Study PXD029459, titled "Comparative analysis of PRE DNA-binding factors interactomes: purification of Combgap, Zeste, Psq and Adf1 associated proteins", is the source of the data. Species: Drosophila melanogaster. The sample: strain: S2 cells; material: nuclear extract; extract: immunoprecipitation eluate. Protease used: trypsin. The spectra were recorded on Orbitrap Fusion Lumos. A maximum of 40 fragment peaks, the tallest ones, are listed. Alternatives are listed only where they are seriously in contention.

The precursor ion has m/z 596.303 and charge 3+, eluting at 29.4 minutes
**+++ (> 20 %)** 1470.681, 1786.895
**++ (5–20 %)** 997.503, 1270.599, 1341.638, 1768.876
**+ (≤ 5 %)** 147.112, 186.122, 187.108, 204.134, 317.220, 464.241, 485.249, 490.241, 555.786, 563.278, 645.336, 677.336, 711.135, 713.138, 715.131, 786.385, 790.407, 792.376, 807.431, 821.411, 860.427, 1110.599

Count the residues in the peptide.
The peptide is 15 residues long.

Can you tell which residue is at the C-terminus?
Lysine, symbol K.

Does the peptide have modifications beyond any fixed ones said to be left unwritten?
Yes. The peptide carries the following: carbamidomethylation on C10.

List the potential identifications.
RPYIDQSHIC[Carbamidomethyl]AEIGK (near certain)

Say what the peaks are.
147.112 = y1, 186.122 = y2-H2O, 187.108 = y2-NH3, 204.134 = y2, 317.220 = y3, 464.241 = y8^2+, 490.241 = b8-H2O^2+, 555.786 = b9^2+, 563.278 = y10-NH3^2+, 645.336 = b5, 677.336 = y6, 790.407 = y7, 792.376 = b13^2+, 860.427 = b7, 997.503 = b8, 1270.599 = b10, 1341.638 = b11, 1470.681 = b12, 1786.895 = p

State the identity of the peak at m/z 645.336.
Ion: b5. m/z: 645.336. Corresponds to the first 5 residues (RPYID), charge 1+.

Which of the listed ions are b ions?
b5, b7, b8, b9, b10, b11, b12 and b13.

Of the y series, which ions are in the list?
y1, y2, y3, y6, y7 and y8.